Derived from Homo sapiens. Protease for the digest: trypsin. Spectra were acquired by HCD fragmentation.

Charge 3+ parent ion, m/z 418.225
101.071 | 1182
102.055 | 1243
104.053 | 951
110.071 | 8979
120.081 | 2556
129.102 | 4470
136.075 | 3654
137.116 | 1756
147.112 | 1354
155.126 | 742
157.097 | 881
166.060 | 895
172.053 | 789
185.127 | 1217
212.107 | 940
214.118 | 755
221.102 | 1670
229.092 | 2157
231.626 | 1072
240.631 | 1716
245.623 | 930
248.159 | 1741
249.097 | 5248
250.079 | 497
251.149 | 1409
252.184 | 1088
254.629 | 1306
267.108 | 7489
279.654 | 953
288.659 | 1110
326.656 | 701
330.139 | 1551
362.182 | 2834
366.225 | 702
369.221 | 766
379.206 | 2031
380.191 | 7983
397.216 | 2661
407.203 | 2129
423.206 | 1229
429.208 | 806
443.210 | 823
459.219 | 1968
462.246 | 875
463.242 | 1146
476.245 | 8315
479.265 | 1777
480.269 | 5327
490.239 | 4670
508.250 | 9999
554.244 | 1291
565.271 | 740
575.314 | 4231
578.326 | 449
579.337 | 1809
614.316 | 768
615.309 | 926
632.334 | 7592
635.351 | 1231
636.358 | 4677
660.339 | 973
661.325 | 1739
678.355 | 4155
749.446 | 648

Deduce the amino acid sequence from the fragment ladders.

The precursor m/z of 418.225 at charge 3+ translates to a neutral mass of 1251.653 Da.

From a start of water plus a proton (19.018), the y ions read from the C-terminal end:
y1 147.112: +128.094 = K
y2 248.159: +101.047 = T
y4 476.245: +228.086 = a gap that may be M + P, or N + N (this step gives no order)
y5 575.314: +99.069 = V
y6 632.334: +57.020 = G
Interval from the last y ion to the full peptide (MH+): 620.33 = residues left unassigned

Stepping through the b ions from the N-terminus, beginning from a proton (1.007):
b2 267.108: +266.101 = a gap that may be E + H (this step gives no order)
b3 380.191: +113.083 = L/I
b4 508.250: +128.059 = Q
b6 678.355: +170.105 = a gap that may be A + V, or G + L/I (this step gives no order)

The complement of y 632.334 lies 113.08 from b 508.250: L/I

These steps get as far as <266.101>LQLGV<228.086>TK, leaving the gaps open. I and L are not distinguished.

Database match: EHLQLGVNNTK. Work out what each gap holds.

266.101: EH, 266.102 by calculation
228.086: NN, 228.086 by calculation
Calculated mass 1251.657 Da; observed 1251.653 Da.

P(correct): 99%
Fragment ions:
m/z 101.071: immonium Q
m/z 102.055: a1+
m/z 110.071: immonium H
m/z 129.102: y1-H2O+
m/z 147.112: y1+
m/z 157.097: internal GV
m/z 214.118: internal VN
m/z 229.092: internal NN
m/z 245.623: b4-H2O++
m/z 248.159: y2+
m/z 249.097: b2-H2O+
m/z 251.149: internal HL
m/z 254.629: b4++
m/z 267.108: b2+
m/z 330.139: internal NNT
m/z 362.182: b3-H2O+
m/z 379.206: internal HLQ
m/z 380.191: b3+
m/z 429.208: internal VNNT
m/z 459.219: y4-NH3+
m/z 476.245: y4+
m/z 490.239: b4-H2O+
m/z 508.250: b4+
m/z 575.314: y5+
m/z 615.309: y6-NH3+
m/z 632.334: y6+
m/z 660.339: b6-H2O+
m/z 661.325: b6-NH3+
m/z 678.355: b6+